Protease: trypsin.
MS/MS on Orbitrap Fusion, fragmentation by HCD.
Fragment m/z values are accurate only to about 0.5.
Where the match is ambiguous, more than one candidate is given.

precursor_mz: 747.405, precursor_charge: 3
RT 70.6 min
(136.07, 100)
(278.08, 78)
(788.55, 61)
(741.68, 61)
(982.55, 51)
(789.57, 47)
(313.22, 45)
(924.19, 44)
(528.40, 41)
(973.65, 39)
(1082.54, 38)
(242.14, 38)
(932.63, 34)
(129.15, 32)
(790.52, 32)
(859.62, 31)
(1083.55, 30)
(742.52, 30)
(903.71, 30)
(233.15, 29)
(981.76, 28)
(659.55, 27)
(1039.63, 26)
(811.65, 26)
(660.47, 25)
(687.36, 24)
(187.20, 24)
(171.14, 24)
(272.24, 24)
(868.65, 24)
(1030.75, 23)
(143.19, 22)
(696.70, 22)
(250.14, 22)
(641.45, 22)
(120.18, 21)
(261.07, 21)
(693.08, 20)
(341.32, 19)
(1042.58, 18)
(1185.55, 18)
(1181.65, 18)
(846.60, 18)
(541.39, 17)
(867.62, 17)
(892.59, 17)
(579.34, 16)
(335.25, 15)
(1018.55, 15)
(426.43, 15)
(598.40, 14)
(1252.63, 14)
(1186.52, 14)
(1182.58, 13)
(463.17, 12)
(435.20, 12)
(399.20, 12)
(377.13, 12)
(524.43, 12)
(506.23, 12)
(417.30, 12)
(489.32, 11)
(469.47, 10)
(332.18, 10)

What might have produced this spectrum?
YNVELIRAPEGFFYLRPR
How sure: very strong, 99%
Alternative assignments: none in contention

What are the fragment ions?
ion	m/z
y2+ +PR	272.24
y4+ +LR	541.39
y6++ +FY	426.43
y10++	641.45
y13++ +IRA	811.65
y14+++ +L	579.34
y15++ +E	932.63
b2+ +YN	278.08
b3+ +V	377.13
b4+ +E	506.23
b10+	1185.55
b2-NH3+	261.07
a2+	250.14
y8++ or b9++	528.40
parent-H2O+++	741.68
Imm-F	120.18
Imm-Y	136.07
b10+ isotope	1186.52

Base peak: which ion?
m/z 136.07 is labelled Imm-Y, which refers to the immonium ion of tyrosine.